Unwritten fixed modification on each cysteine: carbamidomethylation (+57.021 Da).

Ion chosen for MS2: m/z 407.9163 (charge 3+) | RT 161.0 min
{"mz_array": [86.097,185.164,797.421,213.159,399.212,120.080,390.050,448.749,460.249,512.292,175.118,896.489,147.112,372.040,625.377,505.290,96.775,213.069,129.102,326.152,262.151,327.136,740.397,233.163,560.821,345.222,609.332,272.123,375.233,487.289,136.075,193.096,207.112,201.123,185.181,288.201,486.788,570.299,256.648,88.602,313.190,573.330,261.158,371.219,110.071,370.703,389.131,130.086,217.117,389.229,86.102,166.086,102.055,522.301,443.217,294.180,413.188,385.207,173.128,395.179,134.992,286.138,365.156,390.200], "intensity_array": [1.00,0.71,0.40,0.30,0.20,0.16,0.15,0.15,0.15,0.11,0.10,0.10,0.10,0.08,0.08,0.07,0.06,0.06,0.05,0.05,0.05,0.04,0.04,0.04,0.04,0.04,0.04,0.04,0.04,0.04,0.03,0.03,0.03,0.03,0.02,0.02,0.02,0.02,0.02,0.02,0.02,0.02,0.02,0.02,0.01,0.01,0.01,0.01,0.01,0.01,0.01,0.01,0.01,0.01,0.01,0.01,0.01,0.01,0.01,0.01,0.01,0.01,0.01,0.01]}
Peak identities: {"86.097": "imm(L/I)", "185.164": "a2+", "797.421": "y7+", "213.159": "b2+", "399.212": "y3+", "448.749": "y8++", "512.292": "y4+", "175.118": "y1+", "896.489": "y8+", "625.377": "y5+", "505.290": "y9++", "262.151": "y2+", "740.397": "y6+", "272.123": "internal-VGD", "256.648": "y4++", "313.190": "y5++", "110.071": "imm(H)", "370.703": "y6++", "385.207": "internal-IVGD", "286.138": "internal-GDI"}
Peptide matches:
* IVIVGDILHSR - firm
PTMs: none; Molecular formula: C55H96N16O15; Theoretical neutral mass: 1220.7241 Da; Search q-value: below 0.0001; Observed mass: 1220.727 Da

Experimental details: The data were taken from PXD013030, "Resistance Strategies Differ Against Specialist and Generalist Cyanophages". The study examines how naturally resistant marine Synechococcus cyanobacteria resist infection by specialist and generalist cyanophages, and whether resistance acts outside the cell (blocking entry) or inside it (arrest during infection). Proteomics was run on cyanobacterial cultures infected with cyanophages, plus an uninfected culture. Experimental condition: organism: Synechococcus; treatment: cyanophage infection. The peptides result from digestion with trypsin. The mass spectrometer used was Q Exactive, with HCD as the fragmentation method.